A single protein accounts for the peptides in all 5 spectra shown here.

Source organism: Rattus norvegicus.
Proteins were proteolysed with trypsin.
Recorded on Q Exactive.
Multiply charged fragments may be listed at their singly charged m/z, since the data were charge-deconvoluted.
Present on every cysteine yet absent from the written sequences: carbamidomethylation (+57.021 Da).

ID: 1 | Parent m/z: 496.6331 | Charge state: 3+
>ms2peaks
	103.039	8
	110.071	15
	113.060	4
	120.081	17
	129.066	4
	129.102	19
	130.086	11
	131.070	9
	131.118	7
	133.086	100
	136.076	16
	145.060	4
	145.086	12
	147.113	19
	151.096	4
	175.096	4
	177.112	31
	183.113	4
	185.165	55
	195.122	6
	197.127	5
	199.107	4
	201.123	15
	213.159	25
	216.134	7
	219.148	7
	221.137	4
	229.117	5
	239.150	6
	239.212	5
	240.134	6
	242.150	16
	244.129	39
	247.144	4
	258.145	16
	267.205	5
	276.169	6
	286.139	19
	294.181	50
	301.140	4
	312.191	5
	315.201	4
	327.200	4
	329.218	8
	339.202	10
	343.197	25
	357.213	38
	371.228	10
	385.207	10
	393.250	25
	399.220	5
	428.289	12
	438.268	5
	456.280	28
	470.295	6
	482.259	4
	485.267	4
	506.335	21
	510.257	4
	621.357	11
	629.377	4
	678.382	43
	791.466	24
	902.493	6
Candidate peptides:
#1 VISGVLQLGN[+0.9840]IVFK | firm, 99%
Ion assignments: 120.08 = immonium F, 129.10 = y1-18, 130.09 = y1-17, 145.06 = int(SG), 147.11 = y1, 183.11 = int(IS-18), 185.17 = a2, 197.13 = y3(2+), 201.12 = int(IS), 213.16 = b2, 219.15 = int(VF-28), 229.12 = int(N[+0.9840]I), 240.13 = int(ISG-18), 242.15 = int(LQ), 244.13 = int(SGV), 247.14 = int(VF), 258.15 = int(ISG), 276.17 = y2-18, 286.14 = int(LGN[+0.9840]), 294.18 = y2, 329.22 = a4, 339.20 = b4-18, 357.21 = b4, 385.21 = int(GN[+0.9840]IV), 393.25 = y3, 399.22 = int(LGN[+0.9840]I), 428.29 = a5, 438.27 = b5-18, 456.28 = b5, 506.34 = y4, 621.36 = y5, 678.38 = y6, 791.47 = y7, 902.49 = y8-17

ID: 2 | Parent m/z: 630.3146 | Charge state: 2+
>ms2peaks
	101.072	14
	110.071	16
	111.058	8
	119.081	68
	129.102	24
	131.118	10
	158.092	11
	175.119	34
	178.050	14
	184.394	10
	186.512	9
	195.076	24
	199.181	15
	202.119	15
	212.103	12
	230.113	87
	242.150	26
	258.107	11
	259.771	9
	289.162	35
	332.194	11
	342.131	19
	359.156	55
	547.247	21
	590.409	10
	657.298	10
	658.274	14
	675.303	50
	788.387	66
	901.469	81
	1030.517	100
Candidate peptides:
#1 TQELLQEENR | firm, 99%
Ion assignments: 101.07 = immonium Q, 158.09 = y1-17, 175.12 = y1, 202.12 = a2, 212.10 = b2-18, 230.11 = b2, 242.15 = int(LQ), 258.11 = int(QE), 289.16 = y2, 342.13 = b3-17, 359.16 = b3, 547.25 = y4, 657.30 = y5-18, 658.27 = y5-17, 675.30 = y5, 788.39 = y6, 901.47 = y7, 1030.52 = y8

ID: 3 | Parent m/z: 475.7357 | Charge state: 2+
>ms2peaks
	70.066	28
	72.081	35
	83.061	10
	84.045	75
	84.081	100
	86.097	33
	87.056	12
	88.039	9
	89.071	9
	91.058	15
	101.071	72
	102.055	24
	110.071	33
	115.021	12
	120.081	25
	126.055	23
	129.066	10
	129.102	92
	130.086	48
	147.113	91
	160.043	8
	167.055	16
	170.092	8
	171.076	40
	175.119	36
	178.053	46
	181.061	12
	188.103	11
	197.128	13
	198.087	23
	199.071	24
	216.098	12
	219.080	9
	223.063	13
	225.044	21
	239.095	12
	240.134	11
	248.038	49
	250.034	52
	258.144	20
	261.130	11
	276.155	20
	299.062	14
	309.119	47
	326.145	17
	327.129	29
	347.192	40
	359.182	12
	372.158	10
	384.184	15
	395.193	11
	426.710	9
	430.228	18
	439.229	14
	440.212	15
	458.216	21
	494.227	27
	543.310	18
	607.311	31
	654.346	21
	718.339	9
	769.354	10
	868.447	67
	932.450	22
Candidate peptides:
#1 QSQLM[+15.9949]AEK | firm, 99%
Ion assignments: 84.05 = immonium E-18, 84.08 = immonium K-17, 86.10 = immonium L/I, 101.07 = a1, 102.06 = immonium E, 129.10 = y1-18, 130.09 = y1-17, 147.11 = y1, 188.10 = a2, 198.09 = b2-18, 199.07 = b2-17, 216.10 = b2, 258.14 = y2-18, 276.16 = y2, 326.15 = b3-18, 327.13 = b3-17, 347.19 = y3, 359.18 = y6-18(2+), 430.23 = y4-64, 439.23 = b4-18, 440.21 = b4-17, 494.23 = y4, 543.31 = y5-64, 607.31 = y5, 718.34 = y6-17

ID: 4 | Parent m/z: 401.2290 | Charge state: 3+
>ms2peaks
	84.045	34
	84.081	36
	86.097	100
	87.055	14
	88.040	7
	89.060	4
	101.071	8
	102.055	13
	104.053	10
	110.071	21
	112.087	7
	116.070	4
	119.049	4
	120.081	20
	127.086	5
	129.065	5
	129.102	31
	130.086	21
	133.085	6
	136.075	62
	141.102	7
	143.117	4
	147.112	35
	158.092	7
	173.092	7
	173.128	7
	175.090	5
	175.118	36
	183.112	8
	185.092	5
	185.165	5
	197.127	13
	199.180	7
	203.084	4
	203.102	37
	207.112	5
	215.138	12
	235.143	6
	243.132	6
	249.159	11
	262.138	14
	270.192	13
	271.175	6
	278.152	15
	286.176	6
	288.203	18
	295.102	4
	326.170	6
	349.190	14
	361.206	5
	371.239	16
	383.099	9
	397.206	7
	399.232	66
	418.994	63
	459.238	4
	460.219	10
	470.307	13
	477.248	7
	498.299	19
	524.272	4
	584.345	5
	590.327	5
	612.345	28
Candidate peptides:
#1 RLEVNLQAMK | firm, 99%
Ion assignments: 84.05 = immonium E-18, 84.08 = immonium K-17, 86.10 = immonium L/I, 87.06 = immonium N, 101.07 = immonium Q, 102.06 = immonium E, 104.05 = immonium M, 112.09 = immonium R-17, 127.09 = b2-17(2+), 129.10 = y1-18, 130.09 = y1-17, 147.11 = y1, 270.19 = b2, 278.15 = y2, 349.19 = y3, 371.24 = a3, 399.23 = b3, 459.24 = y4-18, 460.22 = y4-17, 470.31 = a4, 477.25 = y4, 498.30 = b4, 584.35 = a5, 590.33 = y5, 612.35 = b5

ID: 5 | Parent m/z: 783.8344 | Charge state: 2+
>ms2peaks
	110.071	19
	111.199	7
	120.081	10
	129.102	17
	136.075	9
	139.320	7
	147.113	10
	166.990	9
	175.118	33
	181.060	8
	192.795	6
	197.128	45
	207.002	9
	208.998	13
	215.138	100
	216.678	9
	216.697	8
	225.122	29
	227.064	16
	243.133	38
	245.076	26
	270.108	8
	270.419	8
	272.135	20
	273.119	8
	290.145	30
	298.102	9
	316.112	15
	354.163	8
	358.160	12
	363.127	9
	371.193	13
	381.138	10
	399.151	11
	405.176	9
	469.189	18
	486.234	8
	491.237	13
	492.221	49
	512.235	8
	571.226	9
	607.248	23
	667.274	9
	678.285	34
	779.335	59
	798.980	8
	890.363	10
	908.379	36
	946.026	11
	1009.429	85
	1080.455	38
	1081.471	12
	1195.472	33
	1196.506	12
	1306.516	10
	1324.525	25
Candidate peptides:
#1 ELEDATETADAMN[+0.9840]R | firm, 99%
Ion assignments: 175.12 = y1, 215.14 = a2, 225.12 = b2-18, 227.06 = int(ED-18), 243.13 = b2, 245.08 = int(ED), 272.14 = y2-18, 273.12 = y2-17, 290.15 = y2, 298.10 = int(EDA-18), 316.11 = int(EDA), 354.16 = b3-18, 358.16 = int(LED), 469.19 = b4-18, 492.22 = y4, 607.25 = y5, 678.29 = y6, 779.34 = y7, 890.36 = y8-18, 908.38 = y8, 1009.43 = y9, 1080.46 = y10, 1306.52 = y12-18, 1324.53 = y12

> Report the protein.
Myosin-9 (Myh9, Q62812).